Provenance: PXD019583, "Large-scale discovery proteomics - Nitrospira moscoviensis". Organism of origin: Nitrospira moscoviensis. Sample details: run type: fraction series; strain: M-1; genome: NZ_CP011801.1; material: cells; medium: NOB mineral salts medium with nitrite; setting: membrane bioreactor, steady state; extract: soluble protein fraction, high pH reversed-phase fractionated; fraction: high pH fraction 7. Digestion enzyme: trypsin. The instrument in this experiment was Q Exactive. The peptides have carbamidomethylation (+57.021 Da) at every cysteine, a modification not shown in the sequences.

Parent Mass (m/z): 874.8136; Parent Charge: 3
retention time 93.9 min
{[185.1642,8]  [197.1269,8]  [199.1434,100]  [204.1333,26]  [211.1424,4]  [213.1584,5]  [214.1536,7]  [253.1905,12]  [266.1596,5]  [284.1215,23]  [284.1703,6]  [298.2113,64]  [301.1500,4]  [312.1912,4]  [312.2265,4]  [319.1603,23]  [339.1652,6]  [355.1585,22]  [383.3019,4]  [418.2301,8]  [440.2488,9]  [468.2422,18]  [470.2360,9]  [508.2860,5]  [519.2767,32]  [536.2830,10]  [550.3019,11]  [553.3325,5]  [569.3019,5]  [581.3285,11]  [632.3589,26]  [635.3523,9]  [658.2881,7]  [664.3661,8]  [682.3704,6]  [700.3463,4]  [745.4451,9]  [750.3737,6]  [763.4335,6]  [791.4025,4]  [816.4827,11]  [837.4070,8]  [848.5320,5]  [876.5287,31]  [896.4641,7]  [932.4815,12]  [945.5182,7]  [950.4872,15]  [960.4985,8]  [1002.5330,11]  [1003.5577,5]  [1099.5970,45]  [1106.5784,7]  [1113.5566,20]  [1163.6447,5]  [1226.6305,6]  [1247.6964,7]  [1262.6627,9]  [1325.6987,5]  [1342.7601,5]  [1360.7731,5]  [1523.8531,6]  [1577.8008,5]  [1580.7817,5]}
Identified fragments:
mz,ion
204.1333,y2 +GK
319.1603,y3 +D
418.2301,y4 +V
519.2767,y5 +T
632.3589,y6 +I
745.4451,y7 +L
816.4827,y8 +A
945.5182,y9 +E
1002.5330,y10 +G
1099.5970,y11 +P
550.3019,y11^2
1262.6627,y12 +Y
1577.8008,y15 +DSL
1106.5784,y21^2
199.1434,b2 +VV
298.2113,b3 +V
1247.6964,b12
1360.7731,b13 +L
1523.8531,b14 +Y
301.1500,y3-H2O
1342.7601,b13-H2O
185.1642,int(VL-CO)
211.1424,int(LP)
213.1584,int(VL)
284.1215,int(PGE)
312.1912,int(PLT)
312.2265,int(VVL)
355.1585,int(PGEA)
468.2422,int(PGEAL)
536.2830,int(PLTSH)
581.3285,int(PGEALI)
635.3523,int(PLTSHV)
Candidate sequences:
1. VVVLPLTSHVDSLYPGEALITVDGK - 99%
Modifications: none
Elemental formula: C120H196N28O37
Precursor error: -4.8 ppm
Backbone bonds with an ion: 16 of 24
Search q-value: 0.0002
Source protein: mRNA interferase (NITMOv2_3294, A0A0K2GGD1)
Location: 44-68
Observed mass: 2621.419 Da